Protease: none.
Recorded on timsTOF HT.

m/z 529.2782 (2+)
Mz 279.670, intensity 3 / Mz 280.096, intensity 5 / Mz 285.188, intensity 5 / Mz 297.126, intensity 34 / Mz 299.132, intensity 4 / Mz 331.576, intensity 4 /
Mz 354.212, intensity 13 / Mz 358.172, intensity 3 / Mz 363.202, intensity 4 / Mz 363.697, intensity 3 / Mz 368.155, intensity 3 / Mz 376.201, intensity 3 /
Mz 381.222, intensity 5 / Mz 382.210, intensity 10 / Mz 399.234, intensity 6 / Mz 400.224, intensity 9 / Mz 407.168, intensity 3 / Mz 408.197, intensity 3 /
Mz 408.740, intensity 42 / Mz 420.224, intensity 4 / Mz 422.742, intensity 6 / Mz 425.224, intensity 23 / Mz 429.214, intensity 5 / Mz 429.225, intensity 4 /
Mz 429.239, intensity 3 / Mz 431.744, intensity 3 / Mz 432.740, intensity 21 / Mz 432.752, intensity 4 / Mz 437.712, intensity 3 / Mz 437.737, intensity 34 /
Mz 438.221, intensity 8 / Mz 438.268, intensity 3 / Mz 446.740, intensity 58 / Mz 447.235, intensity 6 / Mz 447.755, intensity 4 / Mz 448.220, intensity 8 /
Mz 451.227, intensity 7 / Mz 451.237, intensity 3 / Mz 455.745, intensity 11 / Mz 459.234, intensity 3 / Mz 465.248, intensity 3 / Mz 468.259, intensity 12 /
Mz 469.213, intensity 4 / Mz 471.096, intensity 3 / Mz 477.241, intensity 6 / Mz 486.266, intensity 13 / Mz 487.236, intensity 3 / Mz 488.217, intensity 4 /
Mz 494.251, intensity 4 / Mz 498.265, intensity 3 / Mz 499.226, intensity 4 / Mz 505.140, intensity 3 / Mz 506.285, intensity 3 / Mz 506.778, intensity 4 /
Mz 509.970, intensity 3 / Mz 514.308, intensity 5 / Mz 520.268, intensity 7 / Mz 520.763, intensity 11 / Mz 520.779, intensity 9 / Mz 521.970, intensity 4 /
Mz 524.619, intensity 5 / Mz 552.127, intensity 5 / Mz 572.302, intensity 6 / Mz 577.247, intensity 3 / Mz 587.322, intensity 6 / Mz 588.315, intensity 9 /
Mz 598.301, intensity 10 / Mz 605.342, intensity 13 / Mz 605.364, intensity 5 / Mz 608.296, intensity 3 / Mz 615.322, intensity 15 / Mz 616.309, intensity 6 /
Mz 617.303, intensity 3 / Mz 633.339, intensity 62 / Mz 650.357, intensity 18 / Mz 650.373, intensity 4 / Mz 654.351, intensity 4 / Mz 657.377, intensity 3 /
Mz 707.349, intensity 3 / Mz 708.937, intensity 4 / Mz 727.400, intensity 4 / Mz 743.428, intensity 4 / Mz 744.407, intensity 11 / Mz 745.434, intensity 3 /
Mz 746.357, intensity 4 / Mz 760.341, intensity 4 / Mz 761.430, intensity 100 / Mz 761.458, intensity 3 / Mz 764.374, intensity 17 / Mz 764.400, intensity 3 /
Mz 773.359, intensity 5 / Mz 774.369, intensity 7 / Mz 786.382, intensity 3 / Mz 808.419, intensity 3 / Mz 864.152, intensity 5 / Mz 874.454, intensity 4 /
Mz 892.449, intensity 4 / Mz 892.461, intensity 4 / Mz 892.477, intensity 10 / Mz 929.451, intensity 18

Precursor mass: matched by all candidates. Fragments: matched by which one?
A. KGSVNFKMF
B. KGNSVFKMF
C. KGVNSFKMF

Select C (KGVNSFKMF).

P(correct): 0.99
Fragment assignments: 297.13 -> y2; 425.22 -> y3; 572.30 -> y4; 773.36 -> y6; 929.45 -> y8; 285.19 -> b3; 399.23 -> b4; 486.27 -> b5; 633.34 -> b6; 761.43 -> b7; 381.22 -> b7²⁺; 892.48 -> b8; 446.74 -> b8²⁺; 408.20 -> y3-NH3; 382.21 -> b4-NH3; 468.26 -> b5-H2O; 615.32 -> b6-H2O; 616.31 -> b6-NH3; 743.43 -> b7-H2O; 744.41 -> b7-NH3; 874.45 -> b8-H2O; 437.74 -> b8-H2O²⁺; 438.22 -> b8-NH3²⁺; 605.34 -> a6; 520.27 -> precursor-H2O²⁺; 520.76 -> precursor-NH3²⁺; 358.17 -> int. GVNS; 363.20 -> int. SFK; 448.22 -> int. VNSF